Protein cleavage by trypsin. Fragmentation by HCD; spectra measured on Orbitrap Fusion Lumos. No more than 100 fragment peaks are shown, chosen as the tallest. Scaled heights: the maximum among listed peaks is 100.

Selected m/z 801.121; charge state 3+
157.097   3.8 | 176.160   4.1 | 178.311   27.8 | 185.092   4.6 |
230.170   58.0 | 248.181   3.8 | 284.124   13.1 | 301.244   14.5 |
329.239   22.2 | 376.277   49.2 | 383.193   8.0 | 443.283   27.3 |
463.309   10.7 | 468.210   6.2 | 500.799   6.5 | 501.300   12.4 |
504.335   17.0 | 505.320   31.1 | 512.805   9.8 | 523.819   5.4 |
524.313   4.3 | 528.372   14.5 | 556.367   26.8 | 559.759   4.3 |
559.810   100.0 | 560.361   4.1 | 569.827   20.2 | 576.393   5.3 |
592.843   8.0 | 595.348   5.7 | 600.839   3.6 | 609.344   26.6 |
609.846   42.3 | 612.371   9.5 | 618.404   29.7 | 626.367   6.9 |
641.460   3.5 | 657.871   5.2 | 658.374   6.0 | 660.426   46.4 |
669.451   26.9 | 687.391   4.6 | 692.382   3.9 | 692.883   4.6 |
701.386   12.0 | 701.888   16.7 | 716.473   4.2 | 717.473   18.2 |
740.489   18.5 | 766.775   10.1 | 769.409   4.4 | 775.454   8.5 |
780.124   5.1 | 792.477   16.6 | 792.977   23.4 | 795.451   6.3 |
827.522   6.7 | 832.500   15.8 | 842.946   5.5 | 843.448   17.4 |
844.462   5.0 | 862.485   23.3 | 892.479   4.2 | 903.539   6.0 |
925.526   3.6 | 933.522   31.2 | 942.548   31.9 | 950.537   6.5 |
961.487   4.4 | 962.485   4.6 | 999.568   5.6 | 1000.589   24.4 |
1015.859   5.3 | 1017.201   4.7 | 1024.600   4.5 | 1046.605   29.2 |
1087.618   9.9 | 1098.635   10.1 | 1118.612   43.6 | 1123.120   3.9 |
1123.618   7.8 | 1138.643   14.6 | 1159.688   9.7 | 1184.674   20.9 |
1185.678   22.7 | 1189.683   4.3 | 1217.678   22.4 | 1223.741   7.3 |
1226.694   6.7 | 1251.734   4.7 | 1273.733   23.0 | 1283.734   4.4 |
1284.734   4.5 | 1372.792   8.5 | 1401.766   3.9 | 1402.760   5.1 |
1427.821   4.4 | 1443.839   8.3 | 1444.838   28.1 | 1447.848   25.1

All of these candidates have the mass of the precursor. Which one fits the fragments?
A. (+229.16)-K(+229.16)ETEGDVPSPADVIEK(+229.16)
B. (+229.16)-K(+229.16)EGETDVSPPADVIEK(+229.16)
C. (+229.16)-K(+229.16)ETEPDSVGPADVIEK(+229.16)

A, sequence (+229.16)-K(+229.16)ETEGDVPSPADVIEK(+229.16). b and y ions matched in the spectrum: 23 for A, 21 for B and 14 for C.

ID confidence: 99%
Matched peaks:
- cleaved tag, 230.170
- internal PAD, 284.124
- y1, 376.277
- internal PADV, 383.193
- internal PSPAD, 468.210
- y7 2+, 500.799
- y2, 505.320
- b6 2+, 559.810
- y9 2+, 592.843
- b7 2+, 609.344
- y3, 618.404
- b8 2+, 657.871
- b8 2+ isotope, 658.374
- b9-H2O 2+, 692.382
- b9-H2O 2+ isotope, 692.883
- b9 2+, 701.386
- b9 2+ isotope, 701.888
- b2, 716.473
- y4, 717.473
- p-NH3 3+, 795.451
- y5, 832.500
- b12 2+, 842.946
- y14 2+, 843.448
- b13 2+, 892.479
- y6, 903.539
- y7, 1000.589
- y8, 1087.618
- b6, 1118.612
- y9, 1184.674
- y9 isotope, 1185.678
- a7, 1189.683
- b7, 1217.678
- y10, 1283.734
- y10 isotope, 1284.734
- b9, 1401.766
- b9 isotope, 1402.760
Looks chimeric with: (+229.16)-VNILASDGVQK(+229.16) (2+, m/z 801.49): b2 443.283, y2 504.335, b3 556.367, y4 660.426, b4 669.451, b5 740.489, y5 775.454, b6 827.522, y6 862.485, y7 933.522, b7 942.548, b8 999.568, y8 1046.605, b9 1098.635, y9 1159.688, b10 1226.694, y10 1273.733